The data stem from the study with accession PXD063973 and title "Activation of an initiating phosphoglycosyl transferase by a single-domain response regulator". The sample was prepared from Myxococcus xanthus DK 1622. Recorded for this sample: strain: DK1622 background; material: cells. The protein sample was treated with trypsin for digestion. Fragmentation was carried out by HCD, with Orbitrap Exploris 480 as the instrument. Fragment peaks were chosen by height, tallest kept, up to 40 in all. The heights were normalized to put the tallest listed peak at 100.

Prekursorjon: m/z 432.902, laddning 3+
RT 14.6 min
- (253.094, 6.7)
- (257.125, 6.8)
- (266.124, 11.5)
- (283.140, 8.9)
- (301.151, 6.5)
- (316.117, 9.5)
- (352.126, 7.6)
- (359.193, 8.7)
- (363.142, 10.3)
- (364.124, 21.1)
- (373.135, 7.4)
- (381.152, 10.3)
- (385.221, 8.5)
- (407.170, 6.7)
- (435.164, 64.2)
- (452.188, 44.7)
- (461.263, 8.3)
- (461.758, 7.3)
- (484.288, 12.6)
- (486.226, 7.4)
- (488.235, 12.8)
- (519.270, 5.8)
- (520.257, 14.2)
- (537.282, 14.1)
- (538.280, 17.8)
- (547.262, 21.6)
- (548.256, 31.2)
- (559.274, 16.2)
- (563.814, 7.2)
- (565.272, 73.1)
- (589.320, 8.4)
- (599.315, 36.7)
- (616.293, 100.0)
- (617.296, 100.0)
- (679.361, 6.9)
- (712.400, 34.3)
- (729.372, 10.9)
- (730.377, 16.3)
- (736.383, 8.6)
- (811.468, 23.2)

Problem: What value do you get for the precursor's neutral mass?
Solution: Subtract 1.00728 from the m/z and multiply the result by 3: 1295.684 Da.

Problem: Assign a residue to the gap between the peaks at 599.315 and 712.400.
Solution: The observed gap, 113.085, agrees with the residue mass of leucine or isoleucine (L/I), 113.084.

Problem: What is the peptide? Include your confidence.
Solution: GQATQVLDVHTK - 0.99

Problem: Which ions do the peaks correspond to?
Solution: {"385.221": "y3", "484.288": "y4", "599.315": "y5", "712.400": "y6", "811.468": "y7", "257.125": "b3", "461.263": "y8-H2O(2+)", "461.758": "y8-NH3(2+)"}
Probably co-isolated: QHDALLGAEDPK, 3+, precursor 431.89. Ions: b2 266.124, y3 359.193, b3 381.152, b4 452.188, y4 488.235, y5 559.274, b5 565.272, y6 616.293